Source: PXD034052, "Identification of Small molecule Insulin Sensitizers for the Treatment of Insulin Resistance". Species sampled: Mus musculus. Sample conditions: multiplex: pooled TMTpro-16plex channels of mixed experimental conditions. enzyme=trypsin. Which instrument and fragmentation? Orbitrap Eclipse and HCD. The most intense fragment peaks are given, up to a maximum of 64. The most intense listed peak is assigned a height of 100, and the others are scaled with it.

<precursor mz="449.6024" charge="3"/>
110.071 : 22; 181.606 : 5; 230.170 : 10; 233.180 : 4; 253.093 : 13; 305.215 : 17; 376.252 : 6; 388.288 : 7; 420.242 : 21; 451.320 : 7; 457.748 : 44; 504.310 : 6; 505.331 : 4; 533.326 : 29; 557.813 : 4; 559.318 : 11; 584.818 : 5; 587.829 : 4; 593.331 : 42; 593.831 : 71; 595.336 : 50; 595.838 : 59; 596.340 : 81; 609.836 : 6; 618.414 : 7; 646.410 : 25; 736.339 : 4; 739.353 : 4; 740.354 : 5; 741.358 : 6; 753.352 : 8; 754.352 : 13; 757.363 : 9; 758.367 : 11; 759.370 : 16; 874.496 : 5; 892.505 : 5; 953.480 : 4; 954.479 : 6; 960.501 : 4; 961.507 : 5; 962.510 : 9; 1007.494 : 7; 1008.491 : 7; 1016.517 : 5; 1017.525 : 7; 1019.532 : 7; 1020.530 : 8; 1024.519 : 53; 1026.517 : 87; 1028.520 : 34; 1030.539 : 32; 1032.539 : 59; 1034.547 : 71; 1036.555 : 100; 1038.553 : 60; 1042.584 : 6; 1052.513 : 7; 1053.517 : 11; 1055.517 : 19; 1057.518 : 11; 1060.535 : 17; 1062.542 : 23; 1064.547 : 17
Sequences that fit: no confident match
Neutral mass: 1345.785 Da